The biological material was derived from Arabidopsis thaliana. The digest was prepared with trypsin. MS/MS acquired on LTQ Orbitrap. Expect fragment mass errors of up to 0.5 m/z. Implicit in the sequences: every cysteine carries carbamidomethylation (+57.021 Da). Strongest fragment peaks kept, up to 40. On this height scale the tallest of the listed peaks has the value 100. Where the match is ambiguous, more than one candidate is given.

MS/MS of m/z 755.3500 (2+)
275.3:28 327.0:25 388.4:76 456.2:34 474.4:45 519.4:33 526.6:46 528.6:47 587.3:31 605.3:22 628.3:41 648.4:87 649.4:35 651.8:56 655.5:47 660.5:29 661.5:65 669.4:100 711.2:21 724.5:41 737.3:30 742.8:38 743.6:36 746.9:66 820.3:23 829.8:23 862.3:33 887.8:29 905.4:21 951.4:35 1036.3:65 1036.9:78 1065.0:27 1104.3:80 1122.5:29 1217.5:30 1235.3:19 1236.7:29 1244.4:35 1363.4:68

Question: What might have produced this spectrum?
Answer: TATAEMEQEMLQK
Reliability: 99%

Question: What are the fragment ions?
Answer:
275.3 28 y2
327.0 25 b4-H2O
388.4 76 y3
456.2 34 b5-H2O
474.4 45 b5
519.4 33 y4
526.6 46 unknown
528.6 47 unknown
587.3 31 b6-H2O
605.3 22 b6
628.3 41 unknown
648.4 87 y5
649.4 35 y5 isotope
651.8 56 unknown
655.5 47 unknown
660.5 29 y11-H2O^2+
661.5 65 unknown
669.4 100 y11^2+
711.2 21 unknown
724.5 41 unknown
737.3 30 unknown
742.8 38 unknown
743.6 36 unknown
746.9 66 unknown
820.3 23 unknown
829.8 23 unknown
862.3 33 b8
887.8 29 unknown
905.4 21 y7
951.4 35 unknown
1036.3 65 y8
1036.9 78 unknown
1065.0 27 unknown
1104.3 80 unknown
1122.5 29 b10
1217.5 30 unknown
1235.3 19 unknown
1236.7 29 y10
1244.4 35 unknown
1363.4 68 unknown